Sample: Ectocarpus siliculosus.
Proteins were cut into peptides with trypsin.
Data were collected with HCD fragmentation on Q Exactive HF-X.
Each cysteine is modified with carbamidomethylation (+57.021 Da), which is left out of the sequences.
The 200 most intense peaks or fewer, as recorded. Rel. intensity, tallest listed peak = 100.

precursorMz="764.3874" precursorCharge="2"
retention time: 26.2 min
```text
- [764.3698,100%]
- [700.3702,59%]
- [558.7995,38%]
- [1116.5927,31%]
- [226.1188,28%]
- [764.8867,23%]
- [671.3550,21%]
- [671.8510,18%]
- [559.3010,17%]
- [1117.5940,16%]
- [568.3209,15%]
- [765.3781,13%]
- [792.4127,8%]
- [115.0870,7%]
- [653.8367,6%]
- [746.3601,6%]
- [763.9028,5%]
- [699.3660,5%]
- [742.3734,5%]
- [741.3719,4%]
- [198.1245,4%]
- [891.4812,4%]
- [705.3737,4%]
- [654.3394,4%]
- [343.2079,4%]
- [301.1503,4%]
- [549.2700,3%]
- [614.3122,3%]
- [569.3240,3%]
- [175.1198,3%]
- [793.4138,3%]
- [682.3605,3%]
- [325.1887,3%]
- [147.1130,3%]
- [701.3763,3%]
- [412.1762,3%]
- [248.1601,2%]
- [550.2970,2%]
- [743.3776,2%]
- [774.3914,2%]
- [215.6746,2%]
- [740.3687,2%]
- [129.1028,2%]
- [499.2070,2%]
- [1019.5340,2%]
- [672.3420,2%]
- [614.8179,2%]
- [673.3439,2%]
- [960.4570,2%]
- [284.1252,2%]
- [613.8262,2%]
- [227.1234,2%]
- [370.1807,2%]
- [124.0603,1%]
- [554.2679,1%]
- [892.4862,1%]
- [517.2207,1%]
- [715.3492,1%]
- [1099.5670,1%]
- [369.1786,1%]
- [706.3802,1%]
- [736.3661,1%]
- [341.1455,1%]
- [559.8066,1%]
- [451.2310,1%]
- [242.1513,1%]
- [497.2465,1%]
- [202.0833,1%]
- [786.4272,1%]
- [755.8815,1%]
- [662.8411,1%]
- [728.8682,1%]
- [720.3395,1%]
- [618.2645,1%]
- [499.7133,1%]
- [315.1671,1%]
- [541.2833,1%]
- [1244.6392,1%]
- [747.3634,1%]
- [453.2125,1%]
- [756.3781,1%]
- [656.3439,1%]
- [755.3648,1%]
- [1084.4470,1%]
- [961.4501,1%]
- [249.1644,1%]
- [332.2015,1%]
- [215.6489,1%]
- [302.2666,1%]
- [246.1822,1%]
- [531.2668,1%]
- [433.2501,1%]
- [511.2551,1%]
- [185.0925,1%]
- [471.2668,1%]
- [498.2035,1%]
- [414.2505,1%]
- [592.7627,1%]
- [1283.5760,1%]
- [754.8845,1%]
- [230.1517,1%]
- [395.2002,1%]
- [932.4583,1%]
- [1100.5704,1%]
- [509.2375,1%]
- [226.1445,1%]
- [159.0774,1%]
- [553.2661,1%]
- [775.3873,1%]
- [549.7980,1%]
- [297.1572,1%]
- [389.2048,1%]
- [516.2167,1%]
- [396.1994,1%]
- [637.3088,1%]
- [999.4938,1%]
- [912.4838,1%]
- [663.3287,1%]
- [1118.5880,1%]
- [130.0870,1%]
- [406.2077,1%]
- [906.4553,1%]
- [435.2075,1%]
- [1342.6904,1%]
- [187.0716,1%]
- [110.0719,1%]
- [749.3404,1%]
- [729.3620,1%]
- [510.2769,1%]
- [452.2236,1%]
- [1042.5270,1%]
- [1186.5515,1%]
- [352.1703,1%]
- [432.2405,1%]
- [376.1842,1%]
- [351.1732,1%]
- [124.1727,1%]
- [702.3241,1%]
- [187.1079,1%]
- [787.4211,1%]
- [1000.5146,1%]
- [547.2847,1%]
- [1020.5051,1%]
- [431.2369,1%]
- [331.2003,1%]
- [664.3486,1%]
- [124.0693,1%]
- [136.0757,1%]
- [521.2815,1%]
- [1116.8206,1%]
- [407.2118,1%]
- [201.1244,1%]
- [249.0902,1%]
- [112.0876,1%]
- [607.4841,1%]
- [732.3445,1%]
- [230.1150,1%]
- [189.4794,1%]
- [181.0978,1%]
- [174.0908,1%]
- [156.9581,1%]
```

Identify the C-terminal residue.
Arginine, i.e. R.

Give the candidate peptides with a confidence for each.
* ADPQPQVSHPGAPAR, probability 99%

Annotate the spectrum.
imm. H at 110.0719; imm. R-17 at 112.0876; a2 at 159.0774; y1 at 175.1198; b2 at 187.0716; int. VS at 187.1079; int. PQ-28 at 198.1245; int. PQ at 226.1188; int. PQ+i at 227.1234; b3 at 284.1252; int. GAPA at 297.1572; int. QVS at 315.1671; int. PQV at 325.1887; int. DPQ at 341.1455; y3 at 343.2079; b4 at 412.1762; y4 at 414.2505; int. PQPQ at 451.2310; int. QVSH at 452.2236; y5 at 471.2668; b5 at 509.2375; y10^2 at 510.2769; y11-18^2 at 549.7980; int. PQPQV at 550.2970; y11^2 at 558.7995; y11^2+i at 559.3010; y11^2+2i at 559.8066; y6 at 568.3209; y6+i at 569.3240; y12-18^2 at 613.8262; y12-17^2 at 614.3122; y12-17^2+i at 614.8179; y13-17^2 at 662.8411; y13^2 at 671.3550; y13^2+i at 671.8510; y7 at 705.3737; y7+i at 706.3802; y14^2 at 728.8682; b7 at 736.3661; parent-17^2 at 755.8815; parent-17^2+i at 756.3781; y8-18 at 774.3914; y8 at 792.4127; y8+i at 793.4138; y9 at 891.4812; y9+i at 892.4862; a9 at 932.4583; b9 at 960.4570; y10 at 1019.5340; y11-17 at 1099.5670; y11-17+i at 1100.5704; y11 at 1116.5927; y11+i at 1117.5940; y11+2i at 1118.5880; y12 at 1244.6392

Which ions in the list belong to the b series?
b2, b3, b4, b5, b7 and b9.

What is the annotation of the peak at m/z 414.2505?
The peak at m/z 414.2505 is assigned to y4, which represents the last 4 residues (APAR), charge 1+.

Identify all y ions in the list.
y1, y3, y4, y5, y6, y7, y8, y9, y10, y11, y12, y13 and y14.

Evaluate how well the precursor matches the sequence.
Taking 764.3868 as the calculated m/z, the error equals +0.8 ppm.